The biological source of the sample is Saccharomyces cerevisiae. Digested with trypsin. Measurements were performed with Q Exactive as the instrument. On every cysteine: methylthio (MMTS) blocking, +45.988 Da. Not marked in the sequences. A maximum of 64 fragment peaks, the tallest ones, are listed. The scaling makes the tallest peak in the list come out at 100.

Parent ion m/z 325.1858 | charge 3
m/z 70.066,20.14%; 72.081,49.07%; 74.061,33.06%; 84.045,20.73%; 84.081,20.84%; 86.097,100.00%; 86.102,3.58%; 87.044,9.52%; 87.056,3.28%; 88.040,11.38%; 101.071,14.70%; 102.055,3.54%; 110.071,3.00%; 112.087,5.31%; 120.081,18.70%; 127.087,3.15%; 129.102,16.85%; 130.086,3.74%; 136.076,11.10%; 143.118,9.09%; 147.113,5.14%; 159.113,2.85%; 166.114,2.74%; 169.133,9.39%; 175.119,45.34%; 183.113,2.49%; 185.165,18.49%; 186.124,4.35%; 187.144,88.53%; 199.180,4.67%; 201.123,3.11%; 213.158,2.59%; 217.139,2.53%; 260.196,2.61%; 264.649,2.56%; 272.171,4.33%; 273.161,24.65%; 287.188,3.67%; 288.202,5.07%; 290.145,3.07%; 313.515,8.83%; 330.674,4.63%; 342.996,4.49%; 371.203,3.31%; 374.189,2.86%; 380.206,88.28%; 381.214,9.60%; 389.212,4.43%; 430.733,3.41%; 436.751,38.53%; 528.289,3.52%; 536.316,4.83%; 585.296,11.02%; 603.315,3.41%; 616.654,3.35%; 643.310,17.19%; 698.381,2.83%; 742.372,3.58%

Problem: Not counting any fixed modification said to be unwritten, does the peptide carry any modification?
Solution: The answer is no.

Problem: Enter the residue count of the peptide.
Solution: Peptide length = 8 residues.

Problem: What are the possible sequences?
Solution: TLVDRVDR (99%)

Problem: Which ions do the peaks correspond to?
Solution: Imm-V = 72.081 | a1 = 74.061 | Imm-L/I = 86.097 | Imm-D = 88.040 | Imm-R-NH3 = 112.087 | y1 = 175.119 | internal-LV-CO = 185.165 | a2 = 187.144 | internal-LV = 213.158 | y4-NH3 2+ = 264.649 | y4 2+ = 273.161 | y2 = 290.145 | y5 2+ = 330.674 | y3-H2O = 371.203 | y6 2+ = 380.206 | y3 = 389.212 | y7 2+ = 436.751 | y4-NH3 = 528.289 | y5-NH3 = 643.310 | y6-NH3 = 742.372

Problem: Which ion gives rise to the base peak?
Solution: Assignment for m/z 86.097: Imm-L/I, i.e. the immonium ion of leucine or isoleucine.

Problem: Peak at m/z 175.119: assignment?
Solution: What appears at m/z 175.119 is y1, namely the last residue (R), charge 1+.